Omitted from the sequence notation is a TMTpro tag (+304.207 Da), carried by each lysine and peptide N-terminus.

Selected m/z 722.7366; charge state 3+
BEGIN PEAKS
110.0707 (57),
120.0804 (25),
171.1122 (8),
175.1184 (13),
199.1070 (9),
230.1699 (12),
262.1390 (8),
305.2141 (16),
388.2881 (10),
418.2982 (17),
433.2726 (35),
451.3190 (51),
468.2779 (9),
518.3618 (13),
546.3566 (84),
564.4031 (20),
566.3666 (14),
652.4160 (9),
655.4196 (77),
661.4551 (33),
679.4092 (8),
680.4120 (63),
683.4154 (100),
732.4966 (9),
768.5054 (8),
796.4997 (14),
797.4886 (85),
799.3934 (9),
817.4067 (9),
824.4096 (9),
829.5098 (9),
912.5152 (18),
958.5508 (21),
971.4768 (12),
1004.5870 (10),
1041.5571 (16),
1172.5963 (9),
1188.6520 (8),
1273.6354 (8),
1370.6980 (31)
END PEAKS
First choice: QLHIPTMEN[Deamidated]GPELILR (prob. 99%)
Modified residues: deamidation on N9; Calculated monoisotopic mass: 2165.1839 Da; Error: +1.9 ppm; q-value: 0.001; Protein's organism: Mus musculus; Observed mass: 2165.188 Da
Ion assignments: 110.0707 -> imm. H; 171.1122 -> int PT-CO; 175.1184 -> y1; 199.1070 -> int PT; 305.2141 -> intact tag; 433.2726 -> b1; 518.3618 -> a2; 546.3566 -> b2; 655.4196 -> a3; 683.4154 -> b3; 768.5054 -> a4; 796.4997 -> b4; 797.4886 -> y7; 912.5152 -> y8; 1041.5571 -> y9; 1172.5963 -> y10; 1273.6354 -> y11; 1370.6980 -> y12

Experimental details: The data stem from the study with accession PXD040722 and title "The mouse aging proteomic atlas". Organism: Mus musculus. Recorded for this sample: strain: C57BL/6J; genotype: wild type; mixed in run: ages 6, 15, 24 and 30 months. Protease for the digest: trypsin. Run on Orbitrap Fusion Lumos.